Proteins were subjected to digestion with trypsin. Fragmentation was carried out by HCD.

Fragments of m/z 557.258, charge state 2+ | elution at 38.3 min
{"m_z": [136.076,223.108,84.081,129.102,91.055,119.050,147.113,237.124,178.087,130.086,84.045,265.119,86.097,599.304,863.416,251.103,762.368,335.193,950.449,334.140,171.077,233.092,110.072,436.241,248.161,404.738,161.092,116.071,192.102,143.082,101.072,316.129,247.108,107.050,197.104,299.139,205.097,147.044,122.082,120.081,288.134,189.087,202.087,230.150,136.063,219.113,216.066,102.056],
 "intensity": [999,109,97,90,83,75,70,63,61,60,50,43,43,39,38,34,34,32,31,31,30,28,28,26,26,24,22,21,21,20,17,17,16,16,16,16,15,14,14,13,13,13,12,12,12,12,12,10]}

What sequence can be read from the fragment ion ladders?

For precursor m/z 557.258 and charge 2+: neutral mass 1112.501 Da.

The y-ion series, read from the C-terminus, with a start of 19.018 (water plus a proton):
y1 147.113: +128.095 = K
y2 248.161: +101.048 = T
y3 335.193: +87.032 = S
y4 436.241: +101.048 = T
y5 599.304: +163.063 = Y
y6 762.368: +163.064 = Y
y7 863.416: +101.048 = T
y8 950.449: +87.033 = S
Remainder from the last y ion to MH+: 163.06 = Y

The matched peptide reads YSTYYTSTK and has a calculated mass of 1112.503 Da.

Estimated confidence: 99%
Peak annotations: 136.08 is Y immonium, 223.11 is a2, 84.08 is K-NH3 immonium, 129.10 is y1-H2O, 147.11 is y1, 237.12 is internal TY-CO, 130.09 is y1-NH3, 265.12 is internal TY, 599.30 is y5, 863.42 is y7, 251.10 is b2, 762.37 is y6, 335.19 is y3, 950.45 is y8, 334.14 is b3-H2O, 171.08 is internal ST-H2O, 233.09 is b2-H2O, 436.24 is y4, 248.16 is y2, 161.09 is internal ST-CO, 247.11 is internal TY-H2O, 189.09 is internal ST, 230.15 is y2-H2O